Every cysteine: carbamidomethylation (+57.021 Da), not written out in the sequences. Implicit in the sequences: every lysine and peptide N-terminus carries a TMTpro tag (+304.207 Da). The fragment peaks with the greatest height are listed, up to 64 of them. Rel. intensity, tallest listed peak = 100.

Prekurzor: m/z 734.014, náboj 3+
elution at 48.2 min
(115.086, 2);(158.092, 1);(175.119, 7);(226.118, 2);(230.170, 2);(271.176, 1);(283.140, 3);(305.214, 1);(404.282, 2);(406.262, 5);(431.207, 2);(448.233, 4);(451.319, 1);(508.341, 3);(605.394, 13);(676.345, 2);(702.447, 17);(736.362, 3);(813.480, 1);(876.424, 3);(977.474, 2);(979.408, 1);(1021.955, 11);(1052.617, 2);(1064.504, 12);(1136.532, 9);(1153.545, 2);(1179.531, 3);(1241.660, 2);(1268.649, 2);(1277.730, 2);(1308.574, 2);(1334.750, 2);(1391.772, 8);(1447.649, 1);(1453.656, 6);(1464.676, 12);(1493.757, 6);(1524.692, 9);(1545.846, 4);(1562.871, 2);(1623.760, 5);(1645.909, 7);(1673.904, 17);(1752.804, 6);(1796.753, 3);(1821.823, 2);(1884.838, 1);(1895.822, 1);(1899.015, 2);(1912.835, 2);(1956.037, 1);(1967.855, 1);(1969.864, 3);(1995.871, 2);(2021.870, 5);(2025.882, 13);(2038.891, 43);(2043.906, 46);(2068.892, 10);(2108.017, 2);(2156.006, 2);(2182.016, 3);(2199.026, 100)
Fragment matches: 175.119 y1 +R | 448.233 y3 +CL | 676.345 y5 +VE | 876.424 y7 +EA | 977.474 y8 +T | 1064.504 y9 +S | 1179.531 y10 +D | 1308.574 y11 +E | 1464.676 y12 +R | 1796.753 y15 +GCD | 404.282 b1 +V | 736.362 b4 +GCD | 1136.532 b7 +RED | 1453.656 b10 +STE | 1524.692 b11 +A | 1623.760 b12 +V | 1752.804 b13 +E | 1912.835 b14 +C | 158.092 y1-NH3 | 271.176 y2-NH3 | 431.207 y3-NH3 | 1447.649 y12-NH3 | 1895.822 b14-NH3 | 1884.838 a14 | 305.214 whole tag
Top hit: VGCDREDSTEAVECLR (confidence 0.99)
PTMs: only the fixed ones
Theoretical neutral mass: 2199.0221 Da
Backbone bonds with an ion: 13 of 15
Protein: Neuroligin-2 (Nlgn2, Q62888)
Protein positions: 315-330
Protein's organism: Rattus norvegicus
Precursor neutral mass: 2199.020 Da
Order not shown by the fragments: G2-D4
Probable co-eluting peptide: TPPQRPAPQGGPGQPQGM(ox)QPPGK, charge 4, m/z 733.90; its peaks: 451.319 y1 | 508.341 y2 | 605.394 y3 | 702.447 y4 | 1052.617 b7 | 1277.730 b9 | 1334.750 b10 | 1391.772 b11 | 1545.846 b13 | 1673.904 b14 | 1899.015 b16 | 1956.037 b17

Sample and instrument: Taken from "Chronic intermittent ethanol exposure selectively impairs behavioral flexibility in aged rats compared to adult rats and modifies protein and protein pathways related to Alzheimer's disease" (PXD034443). The sample was prepared from Rattus norvegicus. The sample: material: hippocampus; time: young adult (8 weeks old at start); tmt mix: ethanol gavage and water gavage rats; fraction: 6. The protease here was trypsin. Mass spectrometer: Q Exactive HF.